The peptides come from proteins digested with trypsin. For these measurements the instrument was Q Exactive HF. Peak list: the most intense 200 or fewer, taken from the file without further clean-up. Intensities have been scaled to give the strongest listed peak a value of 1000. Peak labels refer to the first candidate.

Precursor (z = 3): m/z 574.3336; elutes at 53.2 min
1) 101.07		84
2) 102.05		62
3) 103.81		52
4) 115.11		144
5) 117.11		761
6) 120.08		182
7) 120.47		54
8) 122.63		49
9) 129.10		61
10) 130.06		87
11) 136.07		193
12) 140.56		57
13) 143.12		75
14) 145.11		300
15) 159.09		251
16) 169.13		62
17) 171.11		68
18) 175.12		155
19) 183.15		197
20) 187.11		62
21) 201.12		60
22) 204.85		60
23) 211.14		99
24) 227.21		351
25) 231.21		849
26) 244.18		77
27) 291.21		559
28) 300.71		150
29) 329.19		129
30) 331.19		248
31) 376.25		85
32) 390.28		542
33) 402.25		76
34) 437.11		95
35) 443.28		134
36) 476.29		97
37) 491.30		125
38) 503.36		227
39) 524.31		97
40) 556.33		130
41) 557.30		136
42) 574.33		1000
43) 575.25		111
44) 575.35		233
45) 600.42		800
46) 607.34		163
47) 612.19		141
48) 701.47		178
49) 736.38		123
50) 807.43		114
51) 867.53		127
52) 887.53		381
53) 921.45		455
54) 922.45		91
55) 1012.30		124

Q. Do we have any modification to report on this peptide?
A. Yes - an iTRAQ 4-plex tag on the N-terminus and an iTRAQ 4-plex tag on K12.

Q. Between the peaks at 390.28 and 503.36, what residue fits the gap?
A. The peaks are 113.08 apart, matching leucine or isoleucine (L/I) with residue mass 113.08.

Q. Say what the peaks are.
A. 291.21 -> y1 +K(+144.10); 390.28 -> y2 +V; 503.36 -> y3 +I; 600.42 -> y4 +P; 300.71 -> y4^2; 701.47 -> y5 +T; 331.19 -> b1 +(+144.10)-W; 736.38 -> b4 +IYE; 921.45 -> b6 +QG; 574.33 -> prec^3; 183.15 -> int. PI-CO; 201.12 -> int. VT; 211.14 -> int. PI; 101.07 -> Imm-Q; 102.05 -> Imm-E; 136.07 -> Imm-Y; 159.09 -> Imm-W; 145.11 -> tag ion; 115.11 -> reporter; 117.11 -> reporter; 922.45 -> b6 isotope

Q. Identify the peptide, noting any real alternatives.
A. (+144.10)-WIYEQGVTPIVK(+144.10) (99%)